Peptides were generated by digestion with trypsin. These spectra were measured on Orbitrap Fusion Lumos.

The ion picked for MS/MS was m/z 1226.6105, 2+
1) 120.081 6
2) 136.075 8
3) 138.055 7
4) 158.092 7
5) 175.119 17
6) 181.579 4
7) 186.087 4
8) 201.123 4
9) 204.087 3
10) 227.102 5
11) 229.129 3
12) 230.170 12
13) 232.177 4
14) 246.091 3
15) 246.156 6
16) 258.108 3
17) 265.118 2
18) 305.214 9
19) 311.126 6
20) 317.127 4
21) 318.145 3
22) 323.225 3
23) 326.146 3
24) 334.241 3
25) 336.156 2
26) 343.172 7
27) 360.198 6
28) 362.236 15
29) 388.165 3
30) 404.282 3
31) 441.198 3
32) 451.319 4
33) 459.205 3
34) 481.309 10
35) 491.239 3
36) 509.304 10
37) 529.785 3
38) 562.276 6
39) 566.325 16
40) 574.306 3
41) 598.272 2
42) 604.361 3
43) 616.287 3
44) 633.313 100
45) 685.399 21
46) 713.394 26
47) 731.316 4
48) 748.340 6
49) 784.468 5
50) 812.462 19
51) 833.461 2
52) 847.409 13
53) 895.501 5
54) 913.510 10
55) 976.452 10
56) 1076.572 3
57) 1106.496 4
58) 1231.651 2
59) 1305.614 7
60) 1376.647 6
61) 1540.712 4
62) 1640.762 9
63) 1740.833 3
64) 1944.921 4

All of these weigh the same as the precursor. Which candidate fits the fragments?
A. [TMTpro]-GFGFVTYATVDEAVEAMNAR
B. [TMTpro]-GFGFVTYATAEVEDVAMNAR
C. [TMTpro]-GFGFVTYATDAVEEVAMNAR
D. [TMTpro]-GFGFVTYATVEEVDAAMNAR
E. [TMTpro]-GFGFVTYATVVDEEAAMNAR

Option D: [TMTpro]-GFGFVTYATVEEVDAAMNAR. b and y ions matched: 15 for A, 15 for B, 15 for C, 19 for D and 16 for E.

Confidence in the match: confident
Fragment ions: 175.119 y1 | 246.156 y2 | 360.198 y3 | 491.239 y4 | 562.276 y5 | 633.313 y6 | 748.340 y7 | 847.409 y8 | 976.452 y9 | 1305.614 y12 | 1376.647 y13 | 1640.762 y15 | 362.236 b1 | 509.304 b2 | 566.325 b3 | 713.394 b4 | 812.462 b5 | 913.510 b6 | 1076.572 b7 | 158.092 y1-NH3 | 229.129 y2-NH3 | 343.172 y3-NH3 | 616.287 y6-NH3 | 731.316 y7-NH3 | 895.501 b6-H2O | 334.241 a1 | 481.309 a2 | 685.399 a4 | 784.468 a5 | 186.087 int(NA) | 201.123 int(VT) | 246.091 int(MN) | 258.108 int(DAA) | 265.118 int(TY) | 317.127 int(AMN) | 318.145 int(TYA-H2O) | 336.156 int(TYA) | 388.165 int(AAMN) | 459.205 int(TVEE) | 120.081 F immonium | 136.075 Y immonium | 305.214 intact tag